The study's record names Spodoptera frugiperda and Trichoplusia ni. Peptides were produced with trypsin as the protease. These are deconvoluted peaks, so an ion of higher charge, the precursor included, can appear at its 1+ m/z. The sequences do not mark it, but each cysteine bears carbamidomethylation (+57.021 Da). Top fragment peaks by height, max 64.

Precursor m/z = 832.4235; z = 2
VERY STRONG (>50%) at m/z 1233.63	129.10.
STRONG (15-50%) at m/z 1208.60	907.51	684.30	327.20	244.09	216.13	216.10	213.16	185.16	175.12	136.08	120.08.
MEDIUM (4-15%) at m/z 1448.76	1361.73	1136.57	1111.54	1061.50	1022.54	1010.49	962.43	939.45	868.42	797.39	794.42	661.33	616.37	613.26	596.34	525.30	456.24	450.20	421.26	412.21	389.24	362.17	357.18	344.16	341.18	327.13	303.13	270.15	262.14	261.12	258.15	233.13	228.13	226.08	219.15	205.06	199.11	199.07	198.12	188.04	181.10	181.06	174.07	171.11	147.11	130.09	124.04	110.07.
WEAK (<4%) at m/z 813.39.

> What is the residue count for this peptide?
14 residues in total.

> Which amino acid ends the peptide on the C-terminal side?
Arginine (R)

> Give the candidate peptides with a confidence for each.
SQSKPNDIMLEVFR
Confidence: near certain
Competing matches: none

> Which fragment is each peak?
[(1233.63, "y10"), (216.10, "b2"), (175.12, "y1"), (120.08, "immonium F"), (907.51, "y7"), (303.13, "b3"), (794.42, "y6"), (199.07, "b2-NH3"), (1448.76, "y12"), (1136.57, "y9"), (327.13, "internal PND"), (421.26, "y3"), (1361.73, "y11"), (1022.54, "y8")]
Apparently also in the isolation window: VINEPTAAALAYGMDK, charge 2, m/z 832.42; its peaks: y1 147.11, b2 213.16, y2 262.14, b3 327.20, y4 450.20, b4 456.24, y5 613.26, y6 684.30, y7 797.39, y8 868.42, y11 1111.54, y12 1208.60